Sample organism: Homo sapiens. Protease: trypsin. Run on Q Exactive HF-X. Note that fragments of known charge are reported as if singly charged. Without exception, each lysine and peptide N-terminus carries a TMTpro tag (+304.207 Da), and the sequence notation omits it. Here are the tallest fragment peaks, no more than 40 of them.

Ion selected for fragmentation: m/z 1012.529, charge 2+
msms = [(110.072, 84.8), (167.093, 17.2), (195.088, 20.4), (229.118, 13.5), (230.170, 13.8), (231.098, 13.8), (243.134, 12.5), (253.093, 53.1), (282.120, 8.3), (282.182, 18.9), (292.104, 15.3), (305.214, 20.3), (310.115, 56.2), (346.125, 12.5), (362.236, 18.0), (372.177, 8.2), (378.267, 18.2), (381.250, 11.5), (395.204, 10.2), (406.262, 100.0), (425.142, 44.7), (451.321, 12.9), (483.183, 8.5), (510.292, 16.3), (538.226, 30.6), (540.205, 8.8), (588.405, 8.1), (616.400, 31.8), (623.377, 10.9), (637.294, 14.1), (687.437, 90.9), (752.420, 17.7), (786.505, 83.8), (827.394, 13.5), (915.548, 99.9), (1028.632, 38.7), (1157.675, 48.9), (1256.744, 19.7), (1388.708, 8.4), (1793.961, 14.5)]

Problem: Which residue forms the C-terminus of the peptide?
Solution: Aspartate, i.e. D.

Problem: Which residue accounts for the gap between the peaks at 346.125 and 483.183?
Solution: Delta = 137.058; match: histidine (H) (residue mass 137.059).

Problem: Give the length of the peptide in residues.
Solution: 16 residues long.

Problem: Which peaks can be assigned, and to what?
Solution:
231.10,y2
346.13,y3
483.18,y4
540.21,y5
406.26,b1
616.40,b3
687.44,b4
786.51,b5
915.55,b6
1028.63,b7
1157.68,b8
1256.74,b9
1793.96,b14
378.27,a1
588.41,a3
167.09,internal GH-CO
195.09,internal GH
229.12,internal VE
243.13,internal EL
253.09,internal HD
282.18,internal PLA
310.12,internal DGH
372.18,internal ELE
381.25,internal PLAV
425.14,internal DGHD
510.29,internal PLAVE
623.38,internal PLAVEL
110.07,imm(H)
305.21,whole tag

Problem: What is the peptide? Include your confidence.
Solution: TPLAVELEVLDGHDPD, near certain

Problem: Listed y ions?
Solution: y2, y3, y4 and y5.